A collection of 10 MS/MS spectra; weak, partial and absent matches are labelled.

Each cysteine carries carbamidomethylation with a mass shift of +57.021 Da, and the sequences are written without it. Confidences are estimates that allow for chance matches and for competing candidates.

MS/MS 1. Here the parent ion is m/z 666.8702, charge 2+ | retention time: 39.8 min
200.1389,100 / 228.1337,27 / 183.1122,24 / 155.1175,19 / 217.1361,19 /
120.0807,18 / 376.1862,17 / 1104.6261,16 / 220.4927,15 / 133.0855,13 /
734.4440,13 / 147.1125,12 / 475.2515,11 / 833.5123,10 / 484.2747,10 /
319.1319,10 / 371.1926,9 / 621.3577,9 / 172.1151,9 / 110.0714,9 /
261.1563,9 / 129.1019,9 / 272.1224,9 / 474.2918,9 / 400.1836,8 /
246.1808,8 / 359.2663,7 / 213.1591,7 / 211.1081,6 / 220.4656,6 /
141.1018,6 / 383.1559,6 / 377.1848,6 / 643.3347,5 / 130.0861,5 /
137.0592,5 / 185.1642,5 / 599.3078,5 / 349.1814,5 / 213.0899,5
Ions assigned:
y1 +K 147.11
y2 +V 246.18
y3 +I 359.27
y4 +D 474.29
y5 +F 621.36
y6 +L 734.44
y7 +V 833.51
y10 +GDV 1104.63
b2 +NL 228.13
b4 +GD 400.18
y1-H2O 129.10
y1-NH3 130.09
b2-NH3 211.11
b4-NH3 383.16
a2 200.14
internal-VL-CO 185.16
internal-VL 213.16
internal-GDV 272.12
internal-GDVV 371.19
internal-LFD 376.19
internal-VLFD 475.25
F immonium 120.08
Proposed sequence: NLGDVVLFDIVK at M+1
Estimated confidence: fairly high, 85%
Close rivals: something else - very low, 15%
Chemical formula: C62H102N14O18 | From protein: L-lactate dehydrogenase (PF3D7_1324900, Q76NM3) | Residues: 27-38 | Precursor neutral mass: 1331.726 Da (M+1 peak)

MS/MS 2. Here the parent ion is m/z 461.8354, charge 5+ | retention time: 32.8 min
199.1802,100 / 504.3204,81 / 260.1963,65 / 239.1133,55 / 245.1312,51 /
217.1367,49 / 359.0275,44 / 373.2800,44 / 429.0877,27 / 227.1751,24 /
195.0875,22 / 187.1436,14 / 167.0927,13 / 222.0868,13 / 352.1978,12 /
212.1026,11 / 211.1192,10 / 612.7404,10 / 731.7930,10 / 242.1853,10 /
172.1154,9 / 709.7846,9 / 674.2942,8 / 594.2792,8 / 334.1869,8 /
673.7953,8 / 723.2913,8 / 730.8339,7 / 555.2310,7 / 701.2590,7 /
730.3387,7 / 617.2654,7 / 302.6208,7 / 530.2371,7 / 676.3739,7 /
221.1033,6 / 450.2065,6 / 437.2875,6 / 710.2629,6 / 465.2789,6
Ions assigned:
y2 +IK 260.20
y3 +L 373.28
y3++ 187.14
y4 +M 504.32
b2 +II 227.18
b4 +TH 465.28
b6 +PN 676.37
y2-H2O 242.19
a2 199.18
a4 437.29
internal-TH-CO 211.12
internal-PN 212.10
internal-IM-CO 217.14
internal-TH-H2O 221.10
internal-TH 239.11
internal-IM 245.13
internal-ITH-H2O 334.19
internal-ITH 352.20
internal-THPN 450.21
internal-PNFNG 530.24
Proposed sequence: IITHPNFNGNTLDNDIMLIK + a sodium ion in place of a proton (+21.982 Da) (site open)
Estimated confidence: low, 40%
Close rivals: something else - low, 60%
Precursor neutral mass: 2304.141 Da

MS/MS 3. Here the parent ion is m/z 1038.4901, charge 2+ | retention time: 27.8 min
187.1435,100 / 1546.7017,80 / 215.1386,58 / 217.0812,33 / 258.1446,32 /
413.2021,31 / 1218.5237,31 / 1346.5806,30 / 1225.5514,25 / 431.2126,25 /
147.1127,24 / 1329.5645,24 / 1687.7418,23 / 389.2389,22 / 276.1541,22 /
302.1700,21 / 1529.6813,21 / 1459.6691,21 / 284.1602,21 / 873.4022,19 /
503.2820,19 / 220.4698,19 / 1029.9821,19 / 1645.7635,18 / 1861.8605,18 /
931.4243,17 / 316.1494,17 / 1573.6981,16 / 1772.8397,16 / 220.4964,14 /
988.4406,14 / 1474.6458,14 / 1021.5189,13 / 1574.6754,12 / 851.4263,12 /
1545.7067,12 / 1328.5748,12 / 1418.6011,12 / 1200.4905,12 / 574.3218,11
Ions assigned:
y1 +K 147.11
y2 +E 276.15
y3 +L 389.24
y4 +N 503.28
y5 +A 574.32
y7 +NY 851.43
y8 +D[+21.9819] 988.44
y10 +TE 1218.52
y11 +Q 1346.58
y12 +I 1459.67
y13 +S 1546.70
y14 +V 1645.76
y16++ +SE 931.42
b2 +TL 215.14
b3 +S 302.17
b4 +E 431.21
b11 1225.55
b14 +NYA 1573.70
b15 +N 1687.74
y2-H2O 258.14
y11-H2O 1328.57
y11-NH3 1329.56
y13-NH3 1529.68
b3-H2O 284.16
b4-H2O 413.20
a2 187.14
a14 1545.71
precursor-NH3++ 1029.98
internal-SE 217.08
internal-SEV 316.15
Proposed sequence: TLSEVSIQTEDNYANLEK with a sodium ion in place of a proton (+21.982 Da); the site is not settled
Estimated confidence: fairly high, 90%
From protein: Merozoite surface protein 1 (MSP1, Q8I0U8) | Residues: 1154-1171 | Precursor neutral mass: 2074.966 Da

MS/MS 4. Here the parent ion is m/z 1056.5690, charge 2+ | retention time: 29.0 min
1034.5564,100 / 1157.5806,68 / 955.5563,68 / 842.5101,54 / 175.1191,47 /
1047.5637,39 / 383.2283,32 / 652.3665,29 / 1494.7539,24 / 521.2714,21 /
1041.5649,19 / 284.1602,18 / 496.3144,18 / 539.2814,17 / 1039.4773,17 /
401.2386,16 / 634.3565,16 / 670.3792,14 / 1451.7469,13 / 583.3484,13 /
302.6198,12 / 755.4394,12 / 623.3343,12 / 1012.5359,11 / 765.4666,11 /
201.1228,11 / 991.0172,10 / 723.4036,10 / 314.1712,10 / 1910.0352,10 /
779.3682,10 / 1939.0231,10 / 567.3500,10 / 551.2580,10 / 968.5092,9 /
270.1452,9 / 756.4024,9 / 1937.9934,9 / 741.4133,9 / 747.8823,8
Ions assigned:
y1 +R 175.12
y7 755.44
y9 +VT 955.56
b2 +VT 201.12
b4 +TV 401.24
b11 1157.58
y14-NH3 1494.75
y14-NH3++ 747.88
b3-H2O 284.16
b4-H2O 383.23
b6-H2O 583.35
precursor-H2O++ 1047.56
Proposed sequence: VTTVVTPPQPDVTPSPLSVR with a sodium ion in place of a proton (+21.982 Da); the site is not settled
Estimated confidence: low, 40%
Close rivals: something else - low, 60%
Precursor neutral mass: 2111.123 Da

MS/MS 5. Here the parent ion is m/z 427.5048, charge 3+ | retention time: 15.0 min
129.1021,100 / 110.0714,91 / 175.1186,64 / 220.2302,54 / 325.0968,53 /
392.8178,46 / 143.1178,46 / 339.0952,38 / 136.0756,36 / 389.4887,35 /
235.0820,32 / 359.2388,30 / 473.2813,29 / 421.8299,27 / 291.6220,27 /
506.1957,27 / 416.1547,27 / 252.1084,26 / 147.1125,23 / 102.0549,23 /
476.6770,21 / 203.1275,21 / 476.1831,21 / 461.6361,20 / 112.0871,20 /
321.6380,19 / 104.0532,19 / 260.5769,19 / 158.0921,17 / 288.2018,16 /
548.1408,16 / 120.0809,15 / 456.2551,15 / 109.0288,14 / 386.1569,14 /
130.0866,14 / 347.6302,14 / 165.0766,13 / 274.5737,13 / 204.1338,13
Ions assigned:
y1 +R 175.12
y2 +L 288.20
y3 +A 359.24
y4 +N 473.28
y9+++ 389.49
b2 +NH 252.11
b4 +EE[+37.9469] 548.14
b4++ 274.57
b5++ +E 339.10
b7++ +MN 461.64
y1-NH3 158.09
y4-NH3 456.26
y8-H2O++ 506.20
b2-NH3 235.08
precursor-NH3+++ 421.83
E immonium 102.05
M immonium 104.05
H immonium 110.07
R-NH3 immonium 112.09
Proposed sequence: NHEEEMNALR and a calcium ion in place of two protons (+37.947 Da), position not fixed by the fragments
Estimated confidence: fairly high, 90%
Precursor neutral mass: 1279.493 Da

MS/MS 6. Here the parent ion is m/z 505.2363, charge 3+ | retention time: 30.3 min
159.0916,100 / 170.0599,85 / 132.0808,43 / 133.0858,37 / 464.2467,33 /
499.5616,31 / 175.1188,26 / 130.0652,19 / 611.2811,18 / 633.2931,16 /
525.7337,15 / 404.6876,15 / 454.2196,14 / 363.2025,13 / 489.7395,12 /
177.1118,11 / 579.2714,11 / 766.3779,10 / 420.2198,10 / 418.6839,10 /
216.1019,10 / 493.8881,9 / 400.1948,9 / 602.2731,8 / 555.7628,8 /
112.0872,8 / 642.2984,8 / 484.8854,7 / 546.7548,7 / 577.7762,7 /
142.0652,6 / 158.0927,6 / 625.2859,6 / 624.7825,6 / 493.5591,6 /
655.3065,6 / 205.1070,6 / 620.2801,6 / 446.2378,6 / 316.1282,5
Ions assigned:
y1 +R 175.12
y3 +ST 363.20
y4 +T 464.25
y10+++ 400.19
b2 +WE 316.13
y1-NH3 158.09
y4-H2O 446.24
y11-H2O++ 655.31
precursor-NH3+++ 499.56
R-NH3 immonium 112.09
W immonium 159.09
Proposed sequence: WELLQQVDTSTR + a calcium ion in place of two protons (+37.947 Da) (site open)
Estimated confidence: low, 40%
Close rivals: something else - low, 60%
Precursor neutral mass: 1512.687 Da

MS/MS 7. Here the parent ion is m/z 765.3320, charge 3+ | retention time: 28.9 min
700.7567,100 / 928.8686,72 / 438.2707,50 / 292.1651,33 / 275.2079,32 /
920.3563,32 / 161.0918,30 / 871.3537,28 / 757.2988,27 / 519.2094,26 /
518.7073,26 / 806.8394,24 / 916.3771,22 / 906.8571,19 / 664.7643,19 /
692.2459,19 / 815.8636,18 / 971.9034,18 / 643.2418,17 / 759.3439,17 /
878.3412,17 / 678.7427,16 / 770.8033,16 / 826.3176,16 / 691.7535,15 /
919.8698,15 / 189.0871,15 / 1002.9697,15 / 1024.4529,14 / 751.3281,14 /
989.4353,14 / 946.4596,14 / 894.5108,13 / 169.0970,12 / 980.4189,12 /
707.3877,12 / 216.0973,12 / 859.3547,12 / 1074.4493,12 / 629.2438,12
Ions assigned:
y2 +KK 275.21
y3 +Y 438.27
y16++ 989.44
b2 +TS 189.09
b18++ 1074.45
y16-H2O++ 980.42
a2 161.09
Proposed sequence: TSQNSELNNMQDLVEDYKK, carrying a calcium ion in place of two protons (+37.947 Da) at an undetermined site
Estimated confidence: low, 40%
Close rivals: something else - low, 60%
Precursor neutral mass: 2292.974 Da

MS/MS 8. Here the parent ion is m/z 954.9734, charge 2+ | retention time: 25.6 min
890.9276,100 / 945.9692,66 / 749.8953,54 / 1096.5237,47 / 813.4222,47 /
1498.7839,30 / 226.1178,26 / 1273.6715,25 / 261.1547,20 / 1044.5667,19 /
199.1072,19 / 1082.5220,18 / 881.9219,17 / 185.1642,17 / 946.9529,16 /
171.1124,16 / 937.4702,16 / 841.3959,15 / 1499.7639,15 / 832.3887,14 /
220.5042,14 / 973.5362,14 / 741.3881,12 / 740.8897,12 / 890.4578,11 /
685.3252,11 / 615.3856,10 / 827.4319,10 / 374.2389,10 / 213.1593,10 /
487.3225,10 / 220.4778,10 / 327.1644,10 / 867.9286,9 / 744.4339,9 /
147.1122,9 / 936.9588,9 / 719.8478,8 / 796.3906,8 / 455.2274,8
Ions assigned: -
Proposed sequence: not identified
Precursor neutral mass: 1907.932 Da

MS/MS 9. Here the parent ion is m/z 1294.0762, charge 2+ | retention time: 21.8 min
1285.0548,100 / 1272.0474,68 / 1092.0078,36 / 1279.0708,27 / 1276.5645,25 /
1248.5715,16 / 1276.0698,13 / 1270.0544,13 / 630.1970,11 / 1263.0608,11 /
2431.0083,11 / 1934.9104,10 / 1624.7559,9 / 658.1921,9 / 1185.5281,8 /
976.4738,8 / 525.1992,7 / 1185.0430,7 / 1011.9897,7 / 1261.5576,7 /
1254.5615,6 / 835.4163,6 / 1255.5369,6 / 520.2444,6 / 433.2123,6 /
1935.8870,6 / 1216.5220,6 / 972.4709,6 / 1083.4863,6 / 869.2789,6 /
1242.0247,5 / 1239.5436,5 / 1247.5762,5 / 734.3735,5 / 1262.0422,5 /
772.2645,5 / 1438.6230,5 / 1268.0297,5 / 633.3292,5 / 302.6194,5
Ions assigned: -
Proposed sequence: no confident match
Precursor neutral mass: 2586.138 Da

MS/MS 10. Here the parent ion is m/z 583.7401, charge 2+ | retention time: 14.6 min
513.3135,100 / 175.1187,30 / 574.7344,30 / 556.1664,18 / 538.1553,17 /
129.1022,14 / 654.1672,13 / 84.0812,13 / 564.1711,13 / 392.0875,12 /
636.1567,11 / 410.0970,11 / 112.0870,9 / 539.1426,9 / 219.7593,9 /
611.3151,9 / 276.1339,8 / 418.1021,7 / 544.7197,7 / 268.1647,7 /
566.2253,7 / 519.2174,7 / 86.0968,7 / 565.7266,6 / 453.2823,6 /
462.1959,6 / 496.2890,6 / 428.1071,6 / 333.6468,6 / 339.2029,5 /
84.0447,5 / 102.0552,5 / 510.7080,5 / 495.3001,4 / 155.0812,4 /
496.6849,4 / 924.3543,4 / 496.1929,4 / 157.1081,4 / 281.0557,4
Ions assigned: -
Proposed sequence: unidentified
Precursor neutral mass: 1165.466 Da

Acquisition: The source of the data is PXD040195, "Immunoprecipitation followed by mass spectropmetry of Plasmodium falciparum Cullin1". This one is from Plasmodium falciparum 3D7. Conditions of this sample: material: parasite lysate (asexual erythrocytic stages); genotype: PfCullin-1 GFP knock-in; treatment: GFP-Trap immunoprecipitation; time: asynchronous culture; medium: RPMI 1640-albumax with human erythrocytes; extract: GFP-Trap eluate, in-gel tryptic digest. Peptides were produced with trypsin as the protease. MS instrument: Q Exactive HF | fragmentation: HCD.